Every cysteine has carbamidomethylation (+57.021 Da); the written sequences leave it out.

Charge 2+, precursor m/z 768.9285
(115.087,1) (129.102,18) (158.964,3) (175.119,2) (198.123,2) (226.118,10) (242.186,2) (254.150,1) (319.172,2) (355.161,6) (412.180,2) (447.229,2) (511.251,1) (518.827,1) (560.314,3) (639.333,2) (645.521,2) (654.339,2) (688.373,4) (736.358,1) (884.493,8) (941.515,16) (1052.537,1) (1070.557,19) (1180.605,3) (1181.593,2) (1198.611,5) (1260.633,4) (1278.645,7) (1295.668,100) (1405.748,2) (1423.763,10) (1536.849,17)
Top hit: IKPQEGPVQIQGSR, probability 99%
Mods: none; Formula: C66H113N21O21; Theoretical neutral mass: 1535.8420 Da; Precursor error: +0.3 ppm; Bonds covered: 11 of 13; Protein match: Peptidase (NVIE_000010, A0A060HLW8); Protein positions: 118-131; Organism: Nitrososphaera viennensis
Peaks accounted for:
* 1295.668 = y(12)
* 1070.557 = y(10)
* 1536.849 = precursor
* 941.515 = y(9)
* 226.118 = internal-PQ
* 1423.763 = y(13)
* 884.493 = y(8)
* 1278.645 = y(12)-NH3
* 355.161 = internal-PQE
* 1198.611 = y(11)
* 688.373 = y(6)
* 560.314 = y(5)
* 1180.605 = y(11)-H2O
* 198.123 = internal-PQ-CO
* 447.229 = y(4)
* 319.172 = y(3)
* 242.186 = b(2)
* 412.180 = internal-PQEG
* 639.333 = y(12)-H2O++
* 175.119 = y(1)
* 1181.593 = y(11)-NH3
* 1405.748 = y(13)-H2O
* 254.150 = internal-GPV
* 1052.537 = y(10)-H2O

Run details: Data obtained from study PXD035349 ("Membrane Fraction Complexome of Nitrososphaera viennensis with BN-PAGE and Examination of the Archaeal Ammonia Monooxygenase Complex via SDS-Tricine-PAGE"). This sample is of Nitrososphaera viennensis EN76 origin. Sample details: strain: EN76; material: membrane fraction; medium: freshwater medium with ammonium chloride and pyruvate; setting: continuous bioreactor culture; extract: n-dodecyl-beta-D-maltoside solubilised membrane proteins, gel bands. Protein cleavage by trypsin. Recorded on Q Exactive HF. These are deconvoluted peaks, so an ion of higher charge, the precursor included, can appear at its 1+ m/z.